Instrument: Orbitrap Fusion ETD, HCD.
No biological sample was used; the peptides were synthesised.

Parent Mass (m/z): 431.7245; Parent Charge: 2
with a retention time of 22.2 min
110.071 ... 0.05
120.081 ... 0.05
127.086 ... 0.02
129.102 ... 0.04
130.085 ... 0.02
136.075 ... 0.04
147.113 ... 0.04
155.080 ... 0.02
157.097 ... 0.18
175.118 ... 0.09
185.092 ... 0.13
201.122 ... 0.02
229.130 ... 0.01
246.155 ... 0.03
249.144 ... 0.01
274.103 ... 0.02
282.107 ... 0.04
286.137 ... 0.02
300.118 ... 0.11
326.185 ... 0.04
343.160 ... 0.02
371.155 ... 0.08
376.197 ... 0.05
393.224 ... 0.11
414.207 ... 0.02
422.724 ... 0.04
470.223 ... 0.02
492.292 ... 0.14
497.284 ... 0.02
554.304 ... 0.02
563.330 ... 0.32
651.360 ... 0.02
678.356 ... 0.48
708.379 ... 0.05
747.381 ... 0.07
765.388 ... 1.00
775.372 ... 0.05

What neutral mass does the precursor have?
M = (m/z − 1.00728) × 2 = 861.434 Da.

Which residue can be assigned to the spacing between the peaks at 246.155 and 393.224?
Spacing 147.069 -> phenylalanine (F), residue mass 147.068.

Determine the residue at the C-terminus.
R, arginine.

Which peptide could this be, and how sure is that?
PSDAVFAR (very strong)

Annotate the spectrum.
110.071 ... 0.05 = ?
120.081 ... 0.05 = imm F
127.086 ... 0.02 = ?
129.102 ... 0.04 = ?
130.085 ... 0.02 = ?
136.075 ... 0.04 = ?
147.113 ... 0.04 = ?
155.080 ... 0.02 = ?
157.097 ... 0.18 = a2
175.118 ... 0.09 = y1
185.092 ... 0.13 = b2
201.122 ... 0.02 = ?
229.130 ... 0.01 = y2-NH3
246.155 ... 0.03 = y2
249.144 ... 0.01 = ?
274.103 ... 0.02 = SDA internal
282.107 ... 0.04 = b3-H2O
286.137 ... 0.02 = DAV internal
300.118 ... 0.11 = b3
326.185 ... 0.04 = ?
343.160 ... 0.02 = a4
371.155 ... 0.08 = b4
376.197 ... 0.05 = y3-NH3
393.224 ... 0.11 = y3
414.207 ... 0.02 = ?
422.724 ... 0.04 = ?
470.223 ... 0.02 = b5
492.292 ... 0.14 = y4
497.284 ... 0.02 = ?
554.304 ... 0.02 = ?
563.330 ... 0.32 = y5
651.360 ... 0.02 = ?
678.356 ... 0.48 = y6
708.379 ... 0.05 = ?
747.381 ... 0.07 = y7-H2O
765.388 ... 1.00 = y7
775.372 ... 0.05 = ?

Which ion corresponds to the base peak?
m/z 765.388 is y7: the last 7 residues (SDAVFAR), charge 1+.